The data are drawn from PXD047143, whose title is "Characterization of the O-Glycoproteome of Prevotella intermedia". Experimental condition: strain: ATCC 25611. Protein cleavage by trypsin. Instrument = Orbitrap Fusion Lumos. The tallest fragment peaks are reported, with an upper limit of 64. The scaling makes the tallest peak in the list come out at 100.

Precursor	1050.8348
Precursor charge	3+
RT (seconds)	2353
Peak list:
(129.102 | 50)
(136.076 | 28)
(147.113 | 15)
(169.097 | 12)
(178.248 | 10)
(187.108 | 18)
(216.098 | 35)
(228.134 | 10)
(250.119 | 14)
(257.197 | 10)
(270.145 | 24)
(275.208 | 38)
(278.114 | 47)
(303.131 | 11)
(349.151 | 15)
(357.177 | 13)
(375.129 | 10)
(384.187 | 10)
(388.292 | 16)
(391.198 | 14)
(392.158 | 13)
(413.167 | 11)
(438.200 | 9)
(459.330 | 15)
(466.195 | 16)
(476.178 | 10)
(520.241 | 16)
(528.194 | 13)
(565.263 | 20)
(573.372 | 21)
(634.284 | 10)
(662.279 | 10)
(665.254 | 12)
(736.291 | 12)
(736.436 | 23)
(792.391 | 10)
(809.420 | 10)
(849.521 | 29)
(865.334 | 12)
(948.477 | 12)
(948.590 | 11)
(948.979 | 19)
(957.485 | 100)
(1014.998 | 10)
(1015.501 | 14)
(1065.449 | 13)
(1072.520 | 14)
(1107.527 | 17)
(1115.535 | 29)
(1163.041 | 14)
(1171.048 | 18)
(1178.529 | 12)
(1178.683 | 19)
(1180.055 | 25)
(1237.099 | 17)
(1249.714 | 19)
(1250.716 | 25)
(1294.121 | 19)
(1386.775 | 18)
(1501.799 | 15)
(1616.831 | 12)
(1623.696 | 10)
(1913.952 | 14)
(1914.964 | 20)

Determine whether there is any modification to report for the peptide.
The answer is no.

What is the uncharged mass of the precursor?
From (m/z − 1.00728) × 3 we get 3149.483 Da.

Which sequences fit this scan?
VSTNYNIESNDPAEDDHAETVLYNALKK
Certainty: high, 99%

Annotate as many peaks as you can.
y1 +K (147.113); y2 +K (275.208); y3 +L (388.292); y4 +A (459.330); y5 +N (573.372); y6 +Y (736.436); y7 +L (849.521); y8 +V (948.590); y10 +ET (1178.683); y11 +A (1249.714); y12 +H (1386.775); y13 +D (1501.799); y14 +D (1616.831); y17 +PAE (1913.952); y17++ (957.485); y18++ +D (1014.998); y20++ +SN (1115.535); y21++ +E (1180.055); b2 +VS (187.108); b5 +TNY (565.263); b7 +NI (792.391); y1-H2O (129.102); y2-H2O (257.197); y17-H2O++ (948.477); y17-NH3++ (948.979); y21-H2O++ (1171.048); b2-H2O (169.097); b3-H2O (270.145); b4-H2O (384.187); b6-NH3 (662.279); int. TN (216.098); int. NI (228.134); int. NY-CO (250.119); int. NY (278.114); int. STN (303.131); int. YNA (349.151); int. NIE (357.177); int. YNI (391.198); int. NYN (392.158); int. DPAE (413.167); int. STNY (466.195); int. YNIE (520.241); int. PAEDD (528.194); int. PAEDDH (665.254); imm Y (136.076); y18++ isotope (1015.501); y11 isotope (1250.716); y17 isotope (1914.964)

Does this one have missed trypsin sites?
Uncut after K27; total 1.

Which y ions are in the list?
y1, y2, y3, y4, y5, y6, y7, y8, y10, y11, y12, y13, y14, y17, y18, y20 and y21.

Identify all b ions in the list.
b2, b5 and b7.